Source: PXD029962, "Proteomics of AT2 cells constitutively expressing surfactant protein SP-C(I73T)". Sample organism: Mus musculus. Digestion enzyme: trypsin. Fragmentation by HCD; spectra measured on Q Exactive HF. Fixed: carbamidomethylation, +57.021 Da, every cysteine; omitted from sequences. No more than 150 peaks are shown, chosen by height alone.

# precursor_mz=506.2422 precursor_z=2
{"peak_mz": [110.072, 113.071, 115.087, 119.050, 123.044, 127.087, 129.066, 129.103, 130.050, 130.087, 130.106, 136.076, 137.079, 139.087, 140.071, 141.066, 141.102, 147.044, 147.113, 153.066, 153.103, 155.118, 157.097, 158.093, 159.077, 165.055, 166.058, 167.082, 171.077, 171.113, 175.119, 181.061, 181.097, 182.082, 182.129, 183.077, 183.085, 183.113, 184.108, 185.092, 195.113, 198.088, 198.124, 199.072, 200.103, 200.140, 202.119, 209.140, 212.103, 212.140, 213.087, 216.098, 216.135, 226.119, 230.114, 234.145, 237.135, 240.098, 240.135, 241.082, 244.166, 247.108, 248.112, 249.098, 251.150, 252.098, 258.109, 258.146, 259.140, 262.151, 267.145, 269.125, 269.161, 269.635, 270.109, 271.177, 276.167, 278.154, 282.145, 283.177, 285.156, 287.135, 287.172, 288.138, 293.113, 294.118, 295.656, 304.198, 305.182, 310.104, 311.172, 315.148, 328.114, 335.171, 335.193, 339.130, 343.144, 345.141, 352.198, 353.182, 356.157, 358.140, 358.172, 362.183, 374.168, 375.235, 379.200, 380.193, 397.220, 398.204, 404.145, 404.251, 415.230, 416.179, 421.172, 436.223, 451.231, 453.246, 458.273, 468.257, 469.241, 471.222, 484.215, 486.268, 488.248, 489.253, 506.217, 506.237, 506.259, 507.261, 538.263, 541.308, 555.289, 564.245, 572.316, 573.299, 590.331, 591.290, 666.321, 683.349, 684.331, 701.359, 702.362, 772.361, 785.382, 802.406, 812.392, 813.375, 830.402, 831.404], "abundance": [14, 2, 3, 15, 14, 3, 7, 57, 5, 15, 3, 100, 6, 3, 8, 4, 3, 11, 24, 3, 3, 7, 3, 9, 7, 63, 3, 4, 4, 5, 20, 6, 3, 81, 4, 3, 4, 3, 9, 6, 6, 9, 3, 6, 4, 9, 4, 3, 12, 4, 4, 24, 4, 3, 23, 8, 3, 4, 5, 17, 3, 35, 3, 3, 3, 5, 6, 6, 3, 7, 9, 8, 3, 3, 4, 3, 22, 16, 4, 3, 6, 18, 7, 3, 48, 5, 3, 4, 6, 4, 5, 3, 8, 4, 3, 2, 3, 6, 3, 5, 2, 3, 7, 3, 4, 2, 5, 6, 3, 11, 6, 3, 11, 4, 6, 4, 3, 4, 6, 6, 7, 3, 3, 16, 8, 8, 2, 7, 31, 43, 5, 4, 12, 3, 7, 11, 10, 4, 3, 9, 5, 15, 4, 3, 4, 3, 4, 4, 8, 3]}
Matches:
1. KASQASQEY - 99%
Backbone bonds with an ion: 7 of 8
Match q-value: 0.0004
Protein: Histone H2AX (H2ax, P27661)
Protein positions: 135-143
Organism: Mus musculus
Measured neutral mass: 1010.470 Da
Order not shown by the fragments: K1-A2
Explained peaks:
182.082,y_1
200.140,b_2
287.172,b_3
415.230,b_4
486.268,b_5
573.299,b_6
701.359,b_7
830.402,b_8
293.113,y_2-H2O
421.172,y_3-H2O
182.129,b_2-H2O
183.113,b_2-NH3
269.161,b_3-H2O
397.220,b_4-H2O
398.204,b_4-NH3
468.257,b_5-H2O
469.241,b_5-NH3
555.289,b_6-H2O
683.349,b_7-H2O
684.331,b_7-NH3
812.392,b_8-H2O
813.375,b_8-NH3
458.273,a_5
802.406,a_8
269.125,ASQ-H2O internal
287.135,ASQ internal
345.141,SQE internal
358.172,ASQA internal
374.168,SQAS internal
416.179,ASQE internal
136.076,imm Y
137.079,imm Y iso1
183.085,y_1 iso1
288.138,ASQ internal iso1
294.118,y_2-H2O iso1
702.362,b_7 iso1
831.404,b_8 iso1